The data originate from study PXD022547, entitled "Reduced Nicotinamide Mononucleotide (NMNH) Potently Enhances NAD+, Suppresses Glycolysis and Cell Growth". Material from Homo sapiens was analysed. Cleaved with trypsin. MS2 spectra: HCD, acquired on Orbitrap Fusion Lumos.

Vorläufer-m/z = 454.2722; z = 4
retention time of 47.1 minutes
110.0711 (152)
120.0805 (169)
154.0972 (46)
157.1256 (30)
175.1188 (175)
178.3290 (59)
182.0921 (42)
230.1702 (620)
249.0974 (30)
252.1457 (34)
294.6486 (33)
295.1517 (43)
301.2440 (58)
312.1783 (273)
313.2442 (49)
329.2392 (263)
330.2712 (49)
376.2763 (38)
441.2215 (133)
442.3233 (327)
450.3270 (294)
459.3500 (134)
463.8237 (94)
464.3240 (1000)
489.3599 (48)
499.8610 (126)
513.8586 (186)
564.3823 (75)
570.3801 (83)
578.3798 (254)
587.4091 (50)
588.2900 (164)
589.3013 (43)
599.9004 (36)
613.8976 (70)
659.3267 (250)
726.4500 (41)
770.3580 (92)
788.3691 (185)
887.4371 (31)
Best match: [TMT6plex]-VIQK[TMT6plex]VEAFEHR
Estimated confidence: high
PTMs: a TMT 6/10/11-plex tag on the N-terminus and a TMT 6/10/11-plex tag on K4; Molecular formula: C77[13C]8H138N20[15N]2O21; Calculated mass: 1813.0616 Da; Mass error: -1.0 ppm; Explained intensity: 78%; Bond coverage: 10 of 10; Source protein: Exosome RNA helicase MTR4 (MTREX, P42285); Position in protein: 793-803; Organism: Homo sapiens; Measured neutral mass: 1813.060 Da; Residues whose order the peaks leave open: none
Assignments:
imm(H)	110.07
imm(F)	120.08
y1	175.12
whole tag	230.17
y4 2+	294.65
y2-NH3	295.15
a1	301.24
y2	312.18
b1	329.24
y3	441.22
b2	442.32
b4 2+	464.32
b5 2+	513.86
b3	570.38
b6 2+	578.38
y4	588.29
b7 2+	613.90
y5	659.33
y6-H2O	770.36
y6	788.37
y7	887.44